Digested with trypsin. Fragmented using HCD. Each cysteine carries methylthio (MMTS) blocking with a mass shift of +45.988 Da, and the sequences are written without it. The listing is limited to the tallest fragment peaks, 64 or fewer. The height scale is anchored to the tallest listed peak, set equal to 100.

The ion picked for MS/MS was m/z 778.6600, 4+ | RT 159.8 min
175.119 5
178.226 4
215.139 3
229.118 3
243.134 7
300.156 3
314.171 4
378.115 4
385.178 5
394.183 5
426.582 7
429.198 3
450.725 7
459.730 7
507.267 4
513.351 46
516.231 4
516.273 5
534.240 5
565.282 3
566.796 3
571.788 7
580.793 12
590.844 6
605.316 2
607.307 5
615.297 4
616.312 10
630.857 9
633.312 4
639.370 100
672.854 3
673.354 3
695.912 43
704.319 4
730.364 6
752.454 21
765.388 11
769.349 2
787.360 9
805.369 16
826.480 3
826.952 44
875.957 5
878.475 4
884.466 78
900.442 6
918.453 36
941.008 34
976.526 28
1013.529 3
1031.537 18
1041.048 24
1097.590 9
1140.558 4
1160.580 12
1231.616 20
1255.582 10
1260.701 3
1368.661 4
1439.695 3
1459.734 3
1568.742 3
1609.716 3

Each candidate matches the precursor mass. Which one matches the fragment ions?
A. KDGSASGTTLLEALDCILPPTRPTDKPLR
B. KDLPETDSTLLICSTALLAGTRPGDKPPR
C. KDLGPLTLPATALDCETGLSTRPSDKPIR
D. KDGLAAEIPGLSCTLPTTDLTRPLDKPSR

A
Matched b and y fragment ions: 27 for A, 1 for B, 2 for C and 1 for D.

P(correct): 99%
Peak identities: 175.119 -> y1, 215.139 -> int. TL, 229.118 -> int. LD, 243.134 -> int. LE, 300.156 -> int. ALD, 314.171 -> int. LEA, 378.115 -> int. LDC, 394.183 -> b9-H2O^2, 426.582 -> y11^3, 429.198 -> int. EALD, 450.725 -> b10-H2O^2, 459.730 -> b10^2, 507.267 -> b11-H2O^2, 513.351 -> y4, 516.273 -> b11^2, 571.788 -> b12-H2O^2, 580.793 -> b12^2, 590.844 -> y10^2, 607.307 -> b13-H2O^2, 616.312 -> b13^2, 630.857 -> y11-NH3^2, 639.370 -> y11^2, 672.854 -> b14^2, 673.354 -> b14^2+i, 695.912 -> y12^2, 704.319 -> b8, 730.364 -> b15^2, 752.454 -> y13^2, 787.360 -> b9-H2O, 805.369 -> b9, 826.480 -> y7, 826.952 -> y14^2, 875.957 -> y15-NH3^2, 884.466 -> y15^2, 900.442 -> b10-H2O, 918.453 -> b10, 941.008 -> y16^2, 976.526 -> y17^2, 1013.529 -> b11-H2O, 1031.537 -> b11, 1041.048 -> y18^2, 1097.590 -> y19^2, 1160.580 -> b12, 1231.616 -> b13, 1260.701 -> y11-NH3, 1459.734 -> b15